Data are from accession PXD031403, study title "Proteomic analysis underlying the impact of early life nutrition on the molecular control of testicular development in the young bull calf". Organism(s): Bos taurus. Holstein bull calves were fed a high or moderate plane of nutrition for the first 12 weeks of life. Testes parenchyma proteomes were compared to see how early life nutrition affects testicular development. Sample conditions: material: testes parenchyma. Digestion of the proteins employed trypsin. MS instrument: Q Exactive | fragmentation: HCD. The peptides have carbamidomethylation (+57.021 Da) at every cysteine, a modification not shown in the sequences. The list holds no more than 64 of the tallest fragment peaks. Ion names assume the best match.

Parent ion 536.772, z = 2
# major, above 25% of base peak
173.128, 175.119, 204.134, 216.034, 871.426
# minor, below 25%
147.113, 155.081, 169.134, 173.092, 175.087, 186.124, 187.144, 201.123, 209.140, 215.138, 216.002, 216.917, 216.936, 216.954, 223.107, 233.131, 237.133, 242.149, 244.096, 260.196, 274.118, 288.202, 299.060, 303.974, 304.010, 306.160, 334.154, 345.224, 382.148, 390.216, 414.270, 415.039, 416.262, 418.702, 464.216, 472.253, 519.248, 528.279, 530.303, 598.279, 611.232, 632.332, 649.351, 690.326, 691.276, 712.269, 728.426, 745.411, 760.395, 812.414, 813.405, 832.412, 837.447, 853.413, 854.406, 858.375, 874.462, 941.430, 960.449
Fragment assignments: {"y7+": 812.414, "y1+": 147.113, "a2+": 233.131, "y6-NH3+": 632.332, "y6+": 649.351, "y2+": 260.196}
Matches:
1. M[+15.9949]IYSSTNLK: 90%
Mods: oxidation on M1 | Molecular formula: C46H77N11O16S | Intensity explained: 10% | Cleavages seen: 4 of 8 | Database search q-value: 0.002 | Protein: RNA-binding protein 27 (RBM27, A0A3Q1NNK5) | Protein's organism: Bos taurus | Observed mass: 1071.529 Da